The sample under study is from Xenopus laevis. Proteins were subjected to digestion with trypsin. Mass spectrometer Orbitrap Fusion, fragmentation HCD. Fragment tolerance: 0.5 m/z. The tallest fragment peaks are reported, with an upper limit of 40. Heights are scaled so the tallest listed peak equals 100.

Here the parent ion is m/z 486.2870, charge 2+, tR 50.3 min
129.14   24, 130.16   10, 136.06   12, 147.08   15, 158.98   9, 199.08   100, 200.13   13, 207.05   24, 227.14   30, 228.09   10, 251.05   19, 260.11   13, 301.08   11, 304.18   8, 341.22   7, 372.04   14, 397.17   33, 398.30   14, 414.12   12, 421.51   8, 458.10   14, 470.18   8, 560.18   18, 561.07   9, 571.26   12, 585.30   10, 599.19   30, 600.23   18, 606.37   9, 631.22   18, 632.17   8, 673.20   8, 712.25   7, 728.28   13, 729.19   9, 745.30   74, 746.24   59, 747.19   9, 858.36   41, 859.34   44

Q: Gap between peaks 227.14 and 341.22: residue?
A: That is a gap of 114.08, so it matches asparagine (N) (residue mass 114.04).

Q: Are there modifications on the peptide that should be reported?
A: No, none.

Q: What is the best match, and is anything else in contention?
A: ILNAYHLK
Probability correct: 99%
Could also be: none

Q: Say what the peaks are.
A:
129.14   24 ?, 130.16   10 ?, 136.06   12 Y immonium, 147.08   15 y1, 158.98   9 ?, 199.08   100 a2, 200.13   13 ?, 207.05   24 ?, 227.14   30 b2, 228.09   10 ?, 251.05   19 ?, 260.11   13 y2, 301.08   11 ?, 304.18   8 ?, 341.22   7 b3, 372.04   14 ?, 397.17   33 y3, 398.30   14 ?, 414.12   12 ?, 421.51   8 ?, 458.10   14 ?, 470.18   8 ?, 560.18   18 y4, 561.07   9 ?, 571.26   12 ?, 585.30   10 ?, 599.19   30 ?, 600.23   18 ?, 606.37   9 ?, 631.22   18 y5, 632.17   8 y5 isotope, 673.20   8 ?, 712.25   7 b6, 728.28   13 y6-NH3, 729.19   9 ?, 745.30   74 y6, 746.24   59 ?, 747.19   9 ?, 858.36   41 y7, 859.34   44 ?

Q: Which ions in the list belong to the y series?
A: y1, y2, y3, y4, y5, y6 and y7.

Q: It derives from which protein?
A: MGC82602 protein (MGC82602, Q6GPU5), residues 86 to 93; the same sequence is also encoded elsewhere (other genes: 1).

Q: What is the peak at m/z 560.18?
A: m/z 560.18, ion y4, the last 4 residues (YHLK), charge 1+.

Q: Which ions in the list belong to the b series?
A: b2, b3 and b6.